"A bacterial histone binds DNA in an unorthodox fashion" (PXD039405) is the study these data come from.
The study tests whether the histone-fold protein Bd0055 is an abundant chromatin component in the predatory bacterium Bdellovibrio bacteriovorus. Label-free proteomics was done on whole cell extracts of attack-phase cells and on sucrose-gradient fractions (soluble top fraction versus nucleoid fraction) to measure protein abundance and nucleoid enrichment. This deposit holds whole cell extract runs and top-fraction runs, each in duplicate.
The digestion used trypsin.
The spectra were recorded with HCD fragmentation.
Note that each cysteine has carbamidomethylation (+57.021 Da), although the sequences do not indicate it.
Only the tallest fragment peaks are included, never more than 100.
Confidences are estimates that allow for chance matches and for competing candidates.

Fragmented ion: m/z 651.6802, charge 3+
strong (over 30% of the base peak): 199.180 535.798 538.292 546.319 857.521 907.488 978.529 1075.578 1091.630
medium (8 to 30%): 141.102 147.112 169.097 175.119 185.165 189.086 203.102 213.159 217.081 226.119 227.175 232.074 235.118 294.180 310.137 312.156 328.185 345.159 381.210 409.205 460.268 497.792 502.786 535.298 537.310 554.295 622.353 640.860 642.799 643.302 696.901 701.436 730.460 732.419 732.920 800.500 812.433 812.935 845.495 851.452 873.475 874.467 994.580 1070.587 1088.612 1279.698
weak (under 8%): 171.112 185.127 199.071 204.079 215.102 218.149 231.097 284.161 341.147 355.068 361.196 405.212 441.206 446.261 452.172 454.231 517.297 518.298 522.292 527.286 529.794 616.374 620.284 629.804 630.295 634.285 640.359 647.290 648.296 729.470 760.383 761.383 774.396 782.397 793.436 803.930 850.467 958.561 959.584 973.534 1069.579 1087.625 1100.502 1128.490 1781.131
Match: DTICAISTPHGVGGISVIR - almost certain
PTMs: only the fixed ones
Precursor error: +2.0 ppm
Share of listed intensity explained: 30%
From protein: tRNA modification GTPase MnmE (mnmE, Q6MGL5)
Location: 12-30
Protein's organism: Bdellovibrio bacteriovorus
Matched peaks: y1 = 175.119, y7 = 701.436, y8 = 800.500, y9 = 857.521, y10 = 994.580, y10^2 = 497.792, y11 = 1091.630, y11^2 = 546.319, y13 = 1279.698, y13^2 = 640.359, y14^2 = 696.901, y15^2 = 732.419, y16^2 = 812.433, b2 = 217.081, y11-H2O^2 = 537.310, b2-H2O = 199.071, b3-H2O = 312.156, a2 = 189.086, int ICA = 345.159, y15^2 M+1 = 732.920, y16^2 M+1 = 812.935